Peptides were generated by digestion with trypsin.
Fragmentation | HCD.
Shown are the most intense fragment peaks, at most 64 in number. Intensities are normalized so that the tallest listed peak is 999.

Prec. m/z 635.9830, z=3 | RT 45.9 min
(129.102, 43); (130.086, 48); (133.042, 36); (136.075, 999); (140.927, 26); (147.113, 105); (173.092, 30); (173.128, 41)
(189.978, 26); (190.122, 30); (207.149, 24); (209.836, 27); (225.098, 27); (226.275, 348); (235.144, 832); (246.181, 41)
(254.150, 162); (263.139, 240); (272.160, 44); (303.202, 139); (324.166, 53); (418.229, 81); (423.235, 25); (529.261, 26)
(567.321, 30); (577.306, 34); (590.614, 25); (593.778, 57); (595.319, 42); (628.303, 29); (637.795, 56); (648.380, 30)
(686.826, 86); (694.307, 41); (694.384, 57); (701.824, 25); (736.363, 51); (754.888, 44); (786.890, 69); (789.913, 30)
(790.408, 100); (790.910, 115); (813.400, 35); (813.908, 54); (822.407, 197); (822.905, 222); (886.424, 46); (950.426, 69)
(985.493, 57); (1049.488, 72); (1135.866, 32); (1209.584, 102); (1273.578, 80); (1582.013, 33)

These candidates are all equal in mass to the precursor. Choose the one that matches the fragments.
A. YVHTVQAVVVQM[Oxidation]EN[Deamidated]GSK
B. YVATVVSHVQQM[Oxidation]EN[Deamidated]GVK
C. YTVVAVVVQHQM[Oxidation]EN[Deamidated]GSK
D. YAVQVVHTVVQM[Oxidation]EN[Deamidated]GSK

B, YVATVVSHVQQM[Oxidation]EN[Deamidated]GVK. The counts of b and y ions that match are 3 for A, 14 for B, 3 for C and 2 for D.

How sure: 99%
Fragment matches: 129.102 -> y1-18; 130.086 -> y1-17; 136.075 -> immonium Y; 147.113 -> y1; 173.092 -> int AT; 225.098 -> int SH; 235.144 -> a2; 246.181 -> y2; 254.150 -> int VAT-18; 263.139 -> b2; 272.160 -> int VAT; 303.202 -> y3; 324.166 -> int VSH; 418.229 -> y4; 423.235 -> int VVSH; 529.261 -> y5-18; 593.778 -> y10^2; 686.826 -> y12^2; 694.307 -> y6; 736.363 -> y13^2; 754.888 -> y14-64^2; 786.890 -> y14^2; 790.408 -> y15-64^2; 790.910 -> y15-64^2 isotope; 813.400 -> y15-18^2; 813.908 -> y15-18^2 isotope; 822.407 -> y15^2; 822.905 -> y15^2 isotope; 886.424 -> y8-64; 950.426 -> y8; 985.493 -> y9-64; 1049.488 -> y9; 1209.584 -> y11-64; 1273.578 -> y11